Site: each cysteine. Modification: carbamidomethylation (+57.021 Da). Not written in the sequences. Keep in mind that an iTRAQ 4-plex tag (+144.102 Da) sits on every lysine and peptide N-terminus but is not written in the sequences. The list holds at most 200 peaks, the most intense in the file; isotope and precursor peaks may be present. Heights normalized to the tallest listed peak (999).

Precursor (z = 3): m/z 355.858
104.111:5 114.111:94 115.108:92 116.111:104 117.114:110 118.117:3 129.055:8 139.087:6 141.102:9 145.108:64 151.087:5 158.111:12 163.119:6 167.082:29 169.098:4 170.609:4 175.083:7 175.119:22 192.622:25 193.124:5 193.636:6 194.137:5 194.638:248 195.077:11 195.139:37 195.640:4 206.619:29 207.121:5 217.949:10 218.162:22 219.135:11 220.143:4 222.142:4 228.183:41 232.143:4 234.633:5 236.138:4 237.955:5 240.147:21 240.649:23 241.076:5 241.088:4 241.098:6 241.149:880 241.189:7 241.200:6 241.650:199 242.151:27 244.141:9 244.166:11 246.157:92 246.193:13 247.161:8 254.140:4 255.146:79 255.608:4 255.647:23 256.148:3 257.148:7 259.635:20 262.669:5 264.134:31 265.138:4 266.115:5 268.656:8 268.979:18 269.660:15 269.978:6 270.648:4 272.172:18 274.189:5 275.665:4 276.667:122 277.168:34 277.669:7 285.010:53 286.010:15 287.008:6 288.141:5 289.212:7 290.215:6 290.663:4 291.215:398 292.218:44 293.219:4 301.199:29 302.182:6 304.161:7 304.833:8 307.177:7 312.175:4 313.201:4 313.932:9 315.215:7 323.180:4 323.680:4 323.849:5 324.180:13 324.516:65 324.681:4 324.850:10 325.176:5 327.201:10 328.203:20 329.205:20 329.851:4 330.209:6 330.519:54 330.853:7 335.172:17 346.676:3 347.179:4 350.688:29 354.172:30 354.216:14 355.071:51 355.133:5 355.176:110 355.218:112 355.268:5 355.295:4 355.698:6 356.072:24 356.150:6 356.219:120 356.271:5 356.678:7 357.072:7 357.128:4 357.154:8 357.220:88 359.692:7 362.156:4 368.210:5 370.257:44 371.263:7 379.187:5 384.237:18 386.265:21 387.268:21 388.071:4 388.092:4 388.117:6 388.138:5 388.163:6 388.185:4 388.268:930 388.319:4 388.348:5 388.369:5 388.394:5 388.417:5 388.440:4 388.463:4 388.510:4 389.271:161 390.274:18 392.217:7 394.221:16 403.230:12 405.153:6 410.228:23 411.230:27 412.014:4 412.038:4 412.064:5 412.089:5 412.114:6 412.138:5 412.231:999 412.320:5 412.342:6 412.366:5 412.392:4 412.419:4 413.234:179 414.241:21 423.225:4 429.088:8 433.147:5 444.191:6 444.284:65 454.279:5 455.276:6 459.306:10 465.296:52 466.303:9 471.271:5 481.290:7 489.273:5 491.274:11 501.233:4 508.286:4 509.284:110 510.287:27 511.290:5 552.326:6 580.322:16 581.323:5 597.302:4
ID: TPS[Phospho]PAPK 98%
Cleavages seen: 4 of 6 | Observed mass: 1064.552 Da | Stretches of unproven order: P2-P4
Identified fragments: y1 = 291.215, y2 = 388.268, y2++ = 194.638, y3 = 459.306, b1 = 246.157, y1-NH3 = 274.189, y2-H2O = 370.257, b3-H3PO4 = 412.231, b4-H3PO4 = 509.284, b5-H3PO4 = 580.322, a1 = 218.162, a2 = 315.215, internal PA-CO = 141.102, internal PA = 169.098, internal PS[Phospho]PA = 433.147, tag ion = 145.108, reporter ion = 114.111, reporter ion = 115.108, reporter ion = 116.111, reporter ion = 117.114, reporter ion isotope = 118.117, y2++ isotope = 195.139, y2++ 2nd isotope = 195.640, b1 isotope = 247.161, y1 isotope = 292.218, y1 2nd isotope = 293.219, y2-H2O isotope = 371.263, b4-H3PO4 isotope = 510.287, b4-H3PO4 2nd isotope = 511.290, b5-H3PO4 isotope = 581.323

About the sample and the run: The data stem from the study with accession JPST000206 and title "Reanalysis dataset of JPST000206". This one is from Homo sapiens. Experimental condition: strain: HCT116; material: cells; extract: IMAC phosphopeptide enrichment; itraq mix: metastatic clone (116, 117) and non-metastatic parent clone (114, 115). Digested with trypsin. Instrument: LTQ Orbitrap Velos.